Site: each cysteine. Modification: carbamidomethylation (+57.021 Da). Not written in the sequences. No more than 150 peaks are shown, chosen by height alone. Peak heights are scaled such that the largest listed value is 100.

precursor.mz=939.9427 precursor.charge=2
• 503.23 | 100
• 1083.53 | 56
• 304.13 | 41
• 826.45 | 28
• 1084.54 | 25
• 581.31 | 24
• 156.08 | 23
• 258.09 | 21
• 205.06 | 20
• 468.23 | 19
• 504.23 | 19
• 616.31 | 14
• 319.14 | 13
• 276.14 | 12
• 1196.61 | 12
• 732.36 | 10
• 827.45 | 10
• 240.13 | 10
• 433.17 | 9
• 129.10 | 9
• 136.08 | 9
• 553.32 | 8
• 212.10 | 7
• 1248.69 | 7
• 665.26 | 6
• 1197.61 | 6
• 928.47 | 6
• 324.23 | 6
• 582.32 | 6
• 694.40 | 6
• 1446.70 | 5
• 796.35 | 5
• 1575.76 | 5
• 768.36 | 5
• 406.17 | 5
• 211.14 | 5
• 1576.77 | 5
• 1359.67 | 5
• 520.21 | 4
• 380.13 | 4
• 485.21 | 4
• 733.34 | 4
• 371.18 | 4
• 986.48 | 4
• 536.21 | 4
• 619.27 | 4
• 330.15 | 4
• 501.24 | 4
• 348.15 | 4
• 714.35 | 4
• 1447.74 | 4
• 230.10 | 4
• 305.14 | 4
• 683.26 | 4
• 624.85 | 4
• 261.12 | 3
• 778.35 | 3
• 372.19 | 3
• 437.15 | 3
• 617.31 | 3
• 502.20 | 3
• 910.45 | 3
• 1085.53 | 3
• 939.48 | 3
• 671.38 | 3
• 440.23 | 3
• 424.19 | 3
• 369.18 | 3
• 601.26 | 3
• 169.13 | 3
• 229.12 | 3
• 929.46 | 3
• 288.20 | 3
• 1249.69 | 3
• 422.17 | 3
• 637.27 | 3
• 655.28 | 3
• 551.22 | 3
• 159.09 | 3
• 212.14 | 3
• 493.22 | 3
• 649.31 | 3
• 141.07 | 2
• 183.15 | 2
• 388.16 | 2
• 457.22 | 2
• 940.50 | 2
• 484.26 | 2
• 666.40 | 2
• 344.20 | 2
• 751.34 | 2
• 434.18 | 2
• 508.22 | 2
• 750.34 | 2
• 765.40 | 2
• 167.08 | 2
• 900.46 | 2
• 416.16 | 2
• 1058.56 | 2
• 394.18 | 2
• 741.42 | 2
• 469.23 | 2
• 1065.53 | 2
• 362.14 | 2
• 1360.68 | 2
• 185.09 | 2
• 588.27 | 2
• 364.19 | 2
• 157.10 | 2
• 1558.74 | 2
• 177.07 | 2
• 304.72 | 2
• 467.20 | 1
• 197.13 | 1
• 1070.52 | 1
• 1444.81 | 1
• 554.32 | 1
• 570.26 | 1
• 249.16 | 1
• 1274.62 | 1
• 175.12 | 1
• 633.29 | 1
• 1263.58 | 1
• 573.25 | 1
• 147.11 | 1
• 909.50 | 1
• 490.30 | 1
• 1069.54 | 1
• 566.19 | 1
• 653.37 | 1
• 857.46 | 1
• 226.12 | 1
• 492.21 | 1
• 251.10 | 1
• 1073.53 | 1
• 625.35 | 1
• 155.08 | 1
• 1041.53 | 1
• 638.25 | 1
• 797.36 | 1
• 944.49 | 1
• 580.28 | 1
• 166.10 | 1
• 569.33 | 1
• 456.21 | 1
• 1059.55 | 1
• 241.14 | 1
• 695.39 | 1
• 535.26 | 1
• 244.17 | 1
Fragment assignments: y1 +H (156.08) | y2 +Y (319.14) | y3 +S (406.17) | y4 +P (503.23) | y5 +L (616.31) | y7 +PL (826.45) | y8 +C (986.48) | y9 +P (1083.53) | y10 +L (1196.61) | y11 +Y (1359.67) | y12 +S (1446.70) | y13 +E (1575.76) | b2 +M(+15.99)G (205.06) | b3 +V (304.13) | b4 +E (433.17) | b5 +S (520.21) | b7 +YL (796.35) | b11 (1263.58) | y3-18 (388.16) | y4-18 (485.21) | y9-18 (1065.53) | b2-64 (141.07) | b3-64 (240.13) | b4-64 (369.18) | b5-64 (456.21) | b5-18 (502.20) | b6-64 (619.27) | b6-18 (665.26) | b7-64 (732.36) | b7-18 (778.35) | a2 (177.07) | a3 (276.14) | a5 (492.21) | a7 (768.36) | int. GV-28 (129.10) | int. GV (157.10) | int. PS-18 (167.08) | int. LP-28 (183.15) | int. PS (185.09) | int. LP (211.14) | int. VE (229.12) | int. PC-28 (230.10) | int. SY (251.10) | int. PC (258.09) | int. PLL (324.23) | int. PSY-18 (330.15) | int. PSY (348.15) | int. SYL (364.19) | int. LPC (371.18) | int. LPCP (468.23) | int. CPLL (484.26) | int. PCPLL (581.31) | int. PLLPSY (671.38) | Y immonium (136.08) | b3-64 isotope (241.14) | b3 isotope (305.14) | b4 isotope (434.18) | int. LPCP isotope (469.23) | y4 isotope (504.23) | int. PCPLL isotope (582.32) | y5 isotope (617.31) | b7 isotope (797.36) | y7 isotope (827.45) | y9 isotope (1084.54) | y9 2nd isotope (1085.53) | y11 isotope (1360.68) | y13 isotope (1576.77)
Putative peptide: M(+15.99)GVESYLPCPLLPSYH
Match confidence: 99%
Could also be: -
Modifications: oxidation on M1
Mass error: +0.9 ppm
From protein: Prolyl hydroxylase EGLN2 (EGLN2, Q96KS0)
Position in protein: 34-49
Species: Homo sapiens
Observed mass: 1877.871 Da
Order taken from the database: M1-G2, P10-L11

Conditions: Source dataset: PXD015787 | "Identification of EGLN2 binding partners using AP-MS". The sample derives from Homo sapiens. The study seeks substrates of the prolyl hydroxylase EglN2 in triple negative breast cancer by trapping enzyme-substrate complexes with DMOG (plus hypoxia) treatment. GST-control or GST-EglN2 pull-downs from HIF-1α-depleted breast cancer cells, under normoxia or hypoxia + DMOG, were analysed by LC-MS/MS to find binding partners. Experimental condition: material: cell lysate GST pull-down; extract: GST affinity purification, tryptic peptides. Proteolysis was carried out with trypsin. Run on Q Exactive, fragmented with HCD.